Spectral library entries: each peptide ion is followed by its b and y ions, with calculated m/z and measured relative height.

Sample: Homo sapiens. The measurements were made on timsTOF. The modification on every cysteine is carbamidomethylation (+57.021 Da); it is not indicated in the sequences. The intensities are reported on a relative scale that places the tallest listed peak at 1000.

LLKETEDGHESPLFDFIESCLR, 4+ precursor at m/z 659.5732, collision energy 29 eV
1051.0099;719 = b(18)^2
1039.4877;151 = y(8)
986.4886;324 = b(17)^2
929.9465;727 = b(16)^2
924.4608;468 = y(7)
856.4123;885 = b(15)^2
829.4302;295 = b(7)
798.8989;597 = b(14)^2
777.3923;1000 = y(6)
725.3646;295 = b(13)^2
668.8226;684 = b(12)^2
664.3083;690 = y(5)
620.2962;792 = b(11)^2
535.2657;784 = y(4)
448.2337;475 = y(3)

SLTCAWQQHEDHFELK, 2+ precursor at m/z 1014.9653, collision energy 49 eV
1310.6124;1000 = y(10)
917.4363;545 = y(7)
847.3767;758 = b(7)
719.3181;561 = b(6)
673.3668;849 = y(5)

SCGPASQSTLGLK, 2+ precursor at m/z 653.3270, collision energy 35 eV
1058.5841;922 = y(11)
1046.4572;286 = b(11)
1001.5626;1000 = y(10)
904.5098;156 = y(9)
833.4727;610 = y(8)
746.4407;610 = y(7)
618.3821;260 = y(6)